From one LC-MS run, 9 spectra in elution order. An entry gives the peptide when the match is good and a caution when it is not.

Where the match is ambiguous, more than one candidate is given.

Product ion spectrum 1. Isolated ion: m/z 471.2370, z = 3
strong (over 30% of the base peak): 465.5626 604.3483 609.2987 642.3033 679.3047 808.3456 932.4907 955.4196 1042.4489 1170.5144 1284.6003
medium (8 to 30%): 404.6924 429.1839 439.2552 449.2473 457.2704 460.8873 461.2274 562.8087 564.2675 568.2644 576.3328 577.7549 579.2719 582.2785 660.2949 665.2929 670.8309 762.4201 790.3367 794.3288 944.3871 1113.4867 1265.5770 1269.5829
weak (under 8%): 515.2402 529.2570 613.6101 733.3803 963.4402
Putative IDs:
- KLGASFEDDC(+57.02)K(+14.02)K 0.75
- KLGASFEDDC(+57.02)KK(+14.02) 0.10
Localization is not certain.
Ion assignments (first sequence): 1170.51 = y10, 679.30 = y5, 465.56 = precursor-NH3^3+, 642.30 = y11^2+, 1042.45 = y8, 808.35 = y6, 604.35 = b6, 955.42 = y7, 457.27 = b5, 790.34 = y6-H2O, 449.25 = y3, 1113.49 = y9, 1265.58 = b11, 963.44 = b9, 733.38 = b7

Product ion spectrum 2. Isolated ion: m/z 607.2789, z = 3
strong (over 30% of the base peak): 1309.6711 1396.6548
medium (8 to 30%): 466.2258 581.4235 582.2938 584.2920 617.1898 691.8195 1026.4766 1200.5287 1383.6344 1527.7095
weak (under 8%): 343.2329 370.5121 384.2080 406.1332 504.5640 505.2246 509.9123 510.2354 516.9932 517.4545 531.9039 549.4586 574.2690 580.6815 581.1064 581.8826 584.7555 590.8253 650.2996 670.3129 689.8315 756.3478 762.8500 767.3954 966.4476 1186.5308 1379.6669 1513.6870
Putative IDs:
- EYMPVC(+57.02)ASDGKTYGNK 0.75
Ion assignments: 1396.65 = y13, 1527.71 = y14, 1200.53 = y11, 466.23 = y13^3+, 582.29 = y5, 650.30 = y12^2+, 384.21 = y7^2+, 689.83 = y13-H2O^2+, 767.40 = y7

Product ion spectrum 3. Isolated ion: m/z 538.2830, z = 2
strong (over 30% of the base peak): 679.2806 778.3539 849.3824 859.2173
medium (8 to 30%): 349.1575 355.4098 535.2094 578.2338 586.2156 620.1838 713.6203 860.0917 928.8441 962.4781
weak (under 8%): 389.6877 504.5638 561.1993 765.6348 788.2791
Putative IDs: unidentified

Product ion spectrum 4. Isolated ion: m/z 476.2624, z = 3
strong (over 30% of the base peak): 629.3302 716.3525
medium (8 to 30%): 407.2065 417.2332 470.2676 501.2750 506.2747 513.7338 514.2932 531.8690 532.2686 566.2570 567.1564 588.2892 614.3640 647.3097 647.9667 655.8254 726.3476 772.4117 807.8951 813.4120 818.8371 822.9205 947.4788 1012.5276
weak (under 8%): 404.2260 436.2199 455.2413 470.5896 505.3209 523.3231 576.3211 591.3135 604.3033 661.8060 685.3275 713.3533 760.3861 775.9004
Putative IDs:
- (+57.02)-AFKPLPSPDELR 0.65
Ion assignments: 629.33 = y5, 716.35 = y6, 614.36 = b5, 813.41 = y7, 532.27 = y4, 407.21 = y7^2+, 501.28 = b4, 470.59 = precursor-NH3^3+, 455.24 = y8-NH3^2+, 576.32 = y10^2+, 404.23 = b3

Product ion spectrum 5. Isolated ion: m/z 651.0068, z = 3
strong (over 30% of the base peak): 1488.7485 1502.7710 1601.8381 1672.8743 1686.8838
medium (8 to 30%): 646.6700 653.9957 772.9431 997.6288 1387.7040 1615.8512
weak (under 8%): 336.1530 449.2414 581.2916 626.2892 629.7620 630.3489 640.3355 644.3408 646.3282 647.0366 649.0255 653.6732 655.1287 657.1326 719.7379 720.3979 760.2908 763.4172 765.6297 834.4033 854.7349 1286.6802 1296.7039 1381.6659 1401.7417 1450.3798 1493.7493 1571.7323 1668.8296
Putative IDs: no confident match

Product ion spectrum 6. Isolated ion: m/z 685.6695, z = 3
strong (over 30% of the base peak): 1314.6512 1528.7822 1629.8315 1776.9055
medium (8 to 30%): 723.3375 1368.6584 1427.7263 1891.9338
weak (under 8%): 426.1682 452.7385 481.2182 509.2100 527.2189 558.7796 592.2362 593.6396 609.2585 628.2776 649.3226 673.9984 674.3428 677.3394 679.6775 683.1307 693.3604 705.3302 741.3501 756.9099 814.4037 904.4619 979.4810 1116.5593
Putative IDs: no confident match

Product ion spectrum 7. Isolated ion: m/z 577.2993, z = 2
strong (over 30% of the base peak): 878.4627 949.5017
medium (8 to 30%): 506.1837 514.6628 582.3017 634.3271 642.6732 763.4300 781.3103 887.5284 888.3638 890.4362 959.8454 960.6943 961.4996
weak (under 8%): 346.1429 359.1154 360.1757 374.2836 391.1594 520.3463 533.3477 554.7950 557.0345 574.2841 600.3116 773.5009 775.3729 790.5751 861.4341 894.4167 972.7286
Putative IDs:
- (+57.02)-FADENFLLK 0.85
Elemental formula: C54H80N12O16
Ion assignments: 878.46 = y7, 949.50 = y8, 506.18 = DENF internal, 763.43 = y6, 781.31 = b6, 359.12 = DEN internal, 391.16 = b3, 861.43 = y7-NH3, 520.35 = y4

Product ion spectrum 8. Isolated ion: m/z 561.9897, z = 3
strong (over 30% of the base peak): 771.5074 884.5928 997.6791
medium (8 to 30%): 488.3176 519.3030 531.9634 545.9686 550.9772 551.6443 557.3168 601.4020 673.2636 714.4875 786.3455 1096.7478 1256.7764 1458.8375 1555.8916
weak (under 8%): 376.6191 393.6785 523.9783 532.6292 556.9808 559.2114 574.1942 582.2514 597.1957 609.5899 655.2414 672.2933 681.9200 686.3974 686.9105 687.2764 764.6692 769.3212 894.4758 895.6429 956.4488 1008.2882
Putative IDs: unknown

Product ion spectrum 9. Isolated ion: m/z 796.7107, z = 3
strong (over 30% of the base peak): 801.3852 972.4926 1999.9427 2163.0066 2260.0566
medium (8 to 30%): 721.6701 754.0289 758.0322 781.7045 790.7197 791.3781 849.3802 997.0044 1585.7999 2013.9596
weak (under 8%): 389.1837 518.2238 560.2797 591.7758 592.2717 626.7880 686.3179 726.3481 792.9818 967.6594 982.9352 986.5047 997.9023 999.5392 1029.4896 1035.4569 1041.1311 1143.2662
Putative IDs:
- (+57.02)-APYPEAYWFSFPNTC(+57.02)PQKK 0.40
Ion assignments: 1999.94 = y16, 972.49 = y8, 2163.01 = y17, 2260.06 = y18, 754.03 = y18^3+, 849.38 = b7, 721.67 = y17^3+, 560.28 = y9^2+, 1035.46 = b8, 389.18 = b3, 686.32 = b6

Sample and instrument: The analysed material came from Pythium sp. PV So7. Recorded for this sample: strain: Pi-S; material: cell-free culture filtrate; medium: Sabouraud dextrose broth; time: 7 days; treatment: 37 °C (body temperature). The digestion used trypsin. Tandem mass spectra were obtained on Bruker Daltonics micrOTOF series.